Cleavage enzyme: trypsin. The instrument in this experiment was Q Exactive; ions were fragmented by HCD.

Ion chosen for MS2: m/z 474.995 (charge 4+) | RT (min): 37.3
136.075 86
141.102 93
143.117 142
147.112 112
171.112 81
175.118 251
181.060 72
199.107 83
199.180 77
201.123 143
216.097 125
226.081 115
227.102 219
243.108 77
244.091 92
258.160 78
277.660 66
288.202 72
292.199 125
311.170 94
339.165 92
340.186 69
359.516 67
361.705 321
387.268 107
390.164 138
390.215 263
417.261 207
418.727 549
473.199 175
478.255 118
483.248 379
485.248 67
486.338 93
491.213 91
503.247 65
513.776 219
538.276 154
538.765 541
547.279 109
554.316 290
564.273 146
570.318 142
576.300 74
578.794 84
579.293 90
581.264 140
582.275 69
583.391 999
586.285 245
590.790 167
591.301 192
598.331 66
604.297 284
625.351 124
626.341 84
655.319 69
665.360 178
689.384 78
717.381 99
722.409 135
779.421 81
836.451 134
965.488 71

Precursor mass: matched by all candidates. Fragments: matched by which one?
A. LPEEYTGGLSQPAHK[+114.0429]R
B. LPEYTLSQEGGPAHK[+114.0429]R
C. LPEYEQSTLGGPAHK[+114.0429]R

B, namely LPEYTLSQEGGPAHK[+114.0429]R.

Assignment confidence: 0.99
Marked peaks: {"136.075": "immonium Y", "175.118": "y1", "199.107": "int(PE-CO)", "201.123": "int(LS)", "216.097": "int(SQ)", "226.081": "int(EGG-H2O)", "227.102": "int(PE)", "244.091": "int(EGG)", "277.660": "y3++", "340.186": "b3", "361.705": "y5++", "390.164": "int(PEY)", "390.215": "y6++", "417.261": "y2", "418.727": "y7++", "483.248": "y8++", "491.213": "int(PEYT)", "503.247": "b4", "538.276": "y9-H2O++", "538.765": "y9-NH3++", "547.279": "y9++", "554.316": "y3", "576.300": "a5", "582.275": "y10-NH3++", "586.285": "b5-H2O", "590.790": "y10++", "604.297": "b5", "625.351": "y4", "689.384": "a6", "717.381": "b6", "722.409": "y5", "779.421": "y6", "836.451": "y7", "965.488": "y8"}